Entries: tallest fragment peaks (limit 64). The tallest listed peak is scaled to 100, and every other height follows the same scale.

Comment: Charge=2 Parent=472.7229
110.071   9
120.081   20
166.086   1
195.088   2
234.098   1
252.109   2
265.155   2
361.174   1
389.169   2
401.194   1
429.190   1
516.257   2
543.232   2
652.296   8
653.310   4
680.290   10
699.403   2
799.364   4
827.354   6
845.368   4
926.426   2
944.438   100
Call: SGFHGGHFV
Confidence: 99%
Close rivals: none
PTMs: none; Theoretical neutral mass: 943.4300 Da; Error: +1.3 ppm; Intensity explained: 93%; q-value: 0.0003; Neutral mass: 943.431 Da
What each peak is:
- 110.071: H immonium
- 120.081: F immonium
- 252.109: internal HGG
- 265.155: y2+
- 389.169: internal HGGH
- 401.194: a4+
- 429.190: b4+
- 516.257: y5+
- 543.232: b6+
- 652.296: a7+
- 653.310: y6+
- 680.290: b7+
- 799.364: a8+
- 827.354: b8+
- 944.438: prec+

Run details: Source species: Homo sapiens. Data were acquired on peptides that had not been treated with a protease. The instrument was Orbitrap Fusion.